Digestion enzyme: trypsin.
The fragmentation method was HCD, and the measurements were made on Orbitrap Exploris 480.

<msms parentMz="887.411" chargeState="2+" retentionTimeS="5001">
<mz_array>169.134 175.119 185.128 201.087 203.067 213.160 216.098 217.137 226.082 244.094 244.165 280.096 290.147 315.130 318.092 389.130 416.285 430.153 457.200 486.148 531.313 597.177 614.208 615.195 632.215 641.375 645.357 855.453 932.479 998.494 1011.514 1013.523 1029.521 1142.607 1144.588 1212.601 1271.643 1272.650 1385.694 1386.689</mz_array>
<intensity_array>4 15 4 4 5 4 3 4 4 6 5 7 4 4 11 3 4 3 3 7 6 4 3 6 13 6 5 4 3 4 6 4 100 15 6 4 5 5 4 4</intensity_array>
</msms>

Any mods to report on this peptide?
No.

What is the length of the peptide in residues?
A total of 16 residues.

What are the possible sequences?
SDDANEIPSAELLEDR
Probability correct: 99%

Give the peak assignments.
[(175.119, "y1"), (201.087, "internal-AE"), (203.067, "b2"), (216.098, "internal-NE-CO"), (226.082, "internal-NE-H2O"), (244.094, "internal-NE"), (290.147, "y2"), (315.130, "internal-ANE"), (318.092, "b3"), (389.130, "b4"), (486.148, "b5-NH3"), (614.208, "b6-H2O"), (615.195, "b6-NH3"), (632.215, "b6"), (645.357, "y5"), (932.479, "y8"), (1011.514, "y9-H2O"), (1029.521, "y9"), (1142.607, "y10"), (1271.643, "y11"), (1272.650, "y11 M+1"), (1385.694, "y12"), (1386.689, "y12 M+1")]

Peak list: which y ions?
y1, y2, y5, y8, y9, y10, y11 and y12.

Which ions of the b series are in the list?
b2, b3, b4 and b6.